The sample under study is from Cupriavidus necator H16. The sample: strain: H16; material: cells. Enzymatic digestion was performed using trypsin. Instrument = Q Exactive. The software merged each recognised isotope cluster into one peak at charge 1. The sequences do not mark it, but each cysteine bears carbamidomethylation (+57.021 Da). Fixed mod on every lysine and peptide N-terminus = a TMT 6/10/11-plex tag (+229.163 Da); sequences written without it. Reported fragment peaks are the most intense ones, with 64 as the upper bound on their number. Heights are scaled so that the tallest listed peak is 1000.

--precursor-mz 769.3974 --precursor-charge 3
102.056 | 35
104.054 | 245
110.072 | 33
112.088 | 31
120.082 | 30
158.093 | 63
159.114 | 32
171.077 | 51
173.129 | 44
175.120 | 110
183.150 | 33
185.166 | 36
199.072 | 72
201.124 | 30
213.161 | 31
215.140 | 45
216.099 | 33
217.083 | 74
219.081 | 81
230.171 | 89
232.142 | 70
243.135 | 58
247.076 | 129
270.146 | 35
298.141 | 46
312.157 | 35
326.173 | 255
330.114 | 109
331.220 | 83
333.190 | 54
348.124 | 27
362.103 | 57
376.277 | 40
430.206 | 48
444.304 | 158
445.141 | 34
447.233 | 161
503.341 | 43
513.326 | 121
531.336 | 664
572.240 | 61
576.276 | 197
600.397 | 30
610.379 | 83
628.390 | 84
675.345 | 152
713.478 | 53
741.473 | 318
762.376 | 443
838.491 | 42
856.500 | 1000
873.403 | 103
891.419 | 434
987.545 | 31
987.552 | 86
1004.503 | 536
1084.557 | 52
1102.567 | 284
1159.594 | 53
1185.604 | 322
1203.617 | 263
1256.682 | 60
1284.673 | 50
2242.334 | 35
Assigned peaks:
ion	m/z
Imm-E	102.056
Imm-M	104.054
Imm-R-17	112.088
y1-17	158.093
internal LS-28	173.129
y1	175.120
internal VL-28	185.166
internal DT-18	199.072
internal LS	201.124
internal VL	213.161
internal LE-28	215.140
internal NT	216.099
internal DT	217.083
internal DM-28	219.081
intact tag	230.171
y2	232.142
internal LE	243.135
internal DM	247.076
internal PLD	326.173
internal MDT-18	330.114
b1	331.220
y3	333.190
internal MDT	348.124
internal DMD	362.103
y4-17	430.206
b2	444.304
y4	447.233
a3	503.341
b3-18	513.326
b3	531.336
internal PLDMD	572.240
y5	576.276
a4	600.397
b4-18	610.379
b4	628.390
y6	675.345
a5	713.478
b5	741.473
y7	762.376
b6-18	838.491
b6	856.500
y8-18	873.403
y8	891.419
b7	987.545
y9	1004.503
b8-18	1084.557
b8	1102.567
b9-18	1185.604
b9	1203.617
b10-18	1284.673
Call: TLSPLDMDTVLESVENTGR
Estimated confidence: almost certain, 99%
Alternative assignments: none close
Precursor mass error: +1.3 ppm | Share of listed intensity explained: 93% | Bonds covered: 18 of 18 | Organism: Cupriavidus necator